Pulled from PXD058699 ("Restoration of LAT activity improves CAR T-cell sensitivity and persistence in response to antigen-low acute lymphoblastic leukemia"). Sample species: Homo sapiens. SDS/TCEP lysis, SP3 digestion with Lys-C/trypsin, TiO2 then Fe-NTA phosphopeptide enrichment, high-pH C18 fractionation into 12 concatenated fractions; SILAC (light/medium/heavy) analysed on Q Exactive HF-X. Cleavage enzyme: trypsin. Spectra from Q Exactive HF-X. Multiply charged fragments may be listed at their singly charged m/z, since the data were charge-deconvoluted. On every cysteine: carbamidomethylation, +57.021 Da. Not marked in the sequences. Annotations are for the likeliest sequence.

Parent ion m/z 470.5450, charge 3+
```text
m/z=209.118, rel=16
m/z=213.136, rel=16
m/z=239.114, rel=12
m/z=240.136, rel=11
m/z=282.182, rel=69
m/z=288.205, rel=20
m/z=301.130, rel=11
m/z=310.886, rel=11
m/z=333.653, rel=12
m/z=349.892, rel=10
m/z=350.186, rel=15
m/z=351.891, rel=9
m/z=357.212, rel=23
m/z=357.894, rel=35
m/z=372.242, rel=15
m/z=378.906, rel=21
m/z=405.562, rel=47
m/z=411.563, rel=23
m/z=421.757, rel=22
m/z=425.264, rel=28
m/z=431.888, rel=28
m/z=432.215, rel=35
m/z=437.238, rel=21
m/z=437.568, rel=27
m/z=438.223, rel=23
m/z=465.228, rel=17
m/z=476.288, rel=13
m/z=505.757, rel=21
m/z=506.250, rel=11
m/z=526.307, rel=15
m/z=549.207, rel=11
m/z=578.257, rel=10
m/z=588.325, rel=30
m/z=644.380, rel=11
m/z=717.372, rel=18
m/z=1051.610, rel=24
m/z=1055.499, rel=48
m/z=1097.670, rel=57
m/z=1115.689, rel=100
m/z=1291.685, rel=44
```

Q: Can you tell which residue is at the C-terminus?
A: Arginine, R.

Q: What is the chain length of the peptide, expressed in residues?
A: 11 residues in total.

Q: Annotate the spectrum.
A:
213.14 → y3++
240.14 → b2-NH3+
288.21 → y2+
350.19 → y5-H2O++
425.26 → y3+
465.23 → y7++
588.33 → y4+
717.37 → y5+
1055.50 → y9-H3PO4+

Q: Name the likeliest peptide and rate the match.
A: QKGS(ph)PDEYHLR (0.99)

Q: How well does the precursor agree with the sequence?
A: The calculated m/z equals 470.5452; accordingly, the error equals -0.3 ppm.

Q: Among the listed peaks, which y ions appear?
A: y2, y3, y4, y5 and y7.